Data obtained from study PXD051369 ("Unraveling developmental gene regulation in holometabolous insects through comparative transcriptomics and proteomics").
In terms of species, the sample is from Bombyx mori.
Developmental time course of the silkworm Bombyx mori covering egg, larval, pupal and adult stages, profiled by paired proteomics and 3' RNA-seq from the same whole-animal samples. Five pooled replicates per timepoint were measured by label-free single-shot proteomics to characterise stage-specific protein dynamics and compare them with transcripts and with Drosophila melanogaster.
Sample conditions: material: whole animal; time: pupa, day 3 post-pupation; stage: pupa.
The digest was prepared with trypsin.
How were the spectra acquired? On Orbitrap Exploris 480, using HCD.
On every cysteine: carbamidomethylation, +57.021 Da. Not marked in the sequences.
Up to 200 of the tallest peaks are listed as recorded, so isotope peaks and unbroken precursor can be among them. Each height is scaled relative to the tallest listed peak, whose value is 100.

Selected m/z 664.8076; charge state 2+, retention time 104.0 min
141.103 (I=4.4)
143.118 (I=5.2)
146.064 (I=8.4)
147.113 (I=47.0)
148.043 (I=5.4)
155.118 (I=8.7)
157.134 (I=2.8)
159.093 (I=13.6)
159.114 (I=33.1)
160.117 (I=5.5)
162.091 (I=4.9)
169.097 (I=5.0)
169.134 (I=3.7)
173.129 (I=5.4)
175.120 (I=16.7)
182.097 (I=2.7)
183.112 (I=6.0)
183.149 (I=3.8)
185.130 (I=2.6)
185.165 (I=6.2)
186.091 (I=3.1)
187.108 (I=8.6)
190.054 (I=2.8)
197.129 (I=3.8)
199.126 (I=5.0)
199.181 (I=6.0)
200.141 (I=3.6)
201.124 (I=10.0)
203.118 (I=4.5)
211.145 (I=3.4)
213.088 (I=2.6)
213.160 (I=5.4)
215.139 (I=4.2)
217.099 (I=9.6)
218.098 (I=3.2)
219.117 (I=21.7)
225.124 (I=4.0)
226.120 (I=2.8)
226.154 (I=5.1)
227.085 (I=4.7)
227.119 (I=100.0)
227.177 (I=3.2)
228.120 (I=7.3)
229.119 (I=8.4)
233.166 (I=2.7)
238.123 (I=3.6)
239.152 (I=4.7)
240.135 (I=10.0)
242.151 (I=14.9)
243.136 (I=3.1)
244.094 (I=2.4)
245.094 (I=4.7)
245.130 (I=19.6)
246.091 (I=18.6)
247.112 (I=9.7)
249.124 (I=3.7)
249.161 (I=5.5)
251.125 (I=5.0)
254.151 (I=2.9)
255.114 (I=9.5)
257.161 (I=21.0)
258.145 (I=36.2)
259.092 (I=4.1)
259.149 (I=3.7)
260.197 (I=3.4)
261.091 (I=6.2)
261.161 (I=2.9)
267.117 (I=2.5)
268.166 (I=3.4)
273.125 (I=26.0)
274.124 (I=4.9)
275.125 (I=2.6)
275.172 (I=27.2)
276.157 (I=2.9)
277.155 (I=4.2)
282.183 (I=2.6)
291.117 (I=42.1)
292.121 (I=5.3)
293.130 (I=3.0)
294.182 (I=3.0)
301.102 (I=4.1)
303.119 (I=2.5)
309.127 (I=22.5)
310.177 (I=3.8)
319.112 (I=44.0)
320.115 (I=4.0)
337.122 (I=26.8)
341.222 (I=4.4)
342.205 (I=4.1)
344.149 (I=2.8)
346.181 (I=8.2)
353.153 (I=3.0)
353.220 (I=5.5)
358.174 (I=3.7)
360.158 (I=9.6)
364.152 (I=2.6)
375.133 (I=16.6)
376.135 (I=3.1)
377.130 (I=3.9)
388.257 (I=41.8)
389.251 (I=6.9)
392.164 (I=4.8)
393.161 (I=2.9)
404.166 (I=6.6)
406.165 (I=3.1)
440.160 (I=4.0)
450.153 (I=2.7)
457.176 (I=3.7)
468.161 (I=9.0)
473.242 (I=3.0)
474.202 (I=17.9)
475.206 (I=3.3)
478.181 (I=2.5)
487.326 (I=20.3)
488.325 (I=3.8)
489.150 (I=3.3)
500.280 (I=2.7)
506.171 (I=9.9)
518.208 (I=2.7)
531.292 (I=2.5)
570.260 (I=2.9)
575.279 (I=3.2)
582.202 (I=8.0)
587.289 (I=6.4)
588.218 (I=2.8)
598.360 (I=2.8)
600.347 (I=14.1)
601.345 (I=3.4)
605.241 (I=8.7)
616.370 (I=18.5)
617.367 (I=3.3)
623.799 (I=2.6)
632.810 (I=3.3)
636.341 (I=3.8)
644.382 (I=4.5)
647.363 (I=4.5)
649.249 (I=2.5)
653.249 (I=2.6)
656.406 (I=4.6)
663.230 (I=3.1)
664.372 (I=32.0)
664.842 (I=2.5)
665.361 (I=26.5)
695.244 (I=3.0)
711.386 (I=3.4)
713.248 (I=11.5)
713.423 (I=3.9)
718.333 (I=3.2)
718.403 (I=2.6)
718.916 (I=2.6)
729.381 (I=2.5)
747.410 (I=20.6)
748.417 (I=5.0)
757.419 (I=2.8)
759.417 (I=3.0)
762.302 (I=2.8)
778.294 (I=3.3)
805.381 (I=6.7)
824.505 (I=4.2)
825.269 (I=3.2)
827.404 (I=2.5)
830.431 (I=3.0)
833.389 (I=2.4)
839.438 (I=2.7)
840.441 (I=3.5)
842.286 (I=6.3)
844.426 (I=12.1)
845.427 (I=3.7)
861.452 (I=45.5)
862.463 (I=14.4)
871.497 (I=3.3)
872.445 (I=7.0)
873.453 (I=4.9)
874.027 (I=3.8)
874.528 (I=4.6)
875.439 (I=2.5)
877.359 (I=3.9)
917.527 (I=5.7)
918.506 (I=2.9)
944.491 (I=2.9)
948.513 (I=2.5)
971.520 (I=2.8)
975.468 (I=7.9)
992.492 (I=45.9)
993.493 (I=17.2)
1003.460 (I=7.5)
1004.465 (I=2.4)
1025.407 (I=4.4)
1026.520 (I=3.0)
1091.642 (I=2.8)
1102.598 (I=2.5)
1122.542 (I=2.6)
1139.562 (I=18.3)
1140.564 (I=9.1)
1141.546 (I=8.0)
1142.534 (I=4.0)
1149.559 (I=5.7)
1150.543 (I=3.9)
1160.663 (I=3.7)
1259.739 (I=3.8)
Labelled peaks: {"147.113": "y_1", "190.054": "b_1", "257.161": "y_2-H2O", "258.145": "y_2-NH3", "259.149": "y_2-NH3 M+1", "273.125": "b_2-CH4SO", "275.172": "y_2", "309.127": "a_2", "319.112": "b_2-H2O", "320.115": "b_2-H2O M+1", "337.122": "b_2", "341.222": "internal-VLQ", "342.205": "internal-EVL", "360.158": "internal-MEV", "375.133": "internal-NME", "376.135": "internal-NME M+1", "377.130": "internal-MNM", "388.257": "y_3", "393.161": "internal-FMN", "404.166": "b_3-CH4SO", "450.153": "b_3-H2O", "468.161": "b_3", "473.242": "internal-MEVL", "474.202": "internal-NMEV", "475.206": "internal-NMEV M+1", "487.326": "y_4", "518.208": "b_4-CH4SO", "582.202": "b_4", "598.360": "y_5-H2O", "616.370": "y_5", "632.810": "prec-CH4SO++", "649.249": "b_5-CH4SO", "713.248": "b_5", "747.410": "y_6", "748.417": "y_6 M+1", "778.294": "b_6-CH4SO", "825.269": "b_6-NH3", "842.286": "b_6", "844.426": "y_7-NH3", "845.427": "y_7-NH3 M+1", "861.452": "y_7", "862.463": "y_7 M+1", "877.359": "b_7-CH4SO", "975.468": "y_8-NH3", "992.492": "y_8", "993.493": "y_8 M+1", "1122.542": "y_9-NH3", "1139.562": "y_9", "1140.564": "y_9 M+1"}
Peptide: (ac)-M(ox)FMNMEVLQK
Assignment confidence: 0.90
Alternative assignments: nothing close
Modifications: acetylation on the N-terminus and oxidation on M1
Formula: C57H93N13O17S3
Precursor mass error: +2.4 ppm
Share of listed intensity explained: 42%
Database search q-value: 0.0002
Neutral mass: 1327.601 Da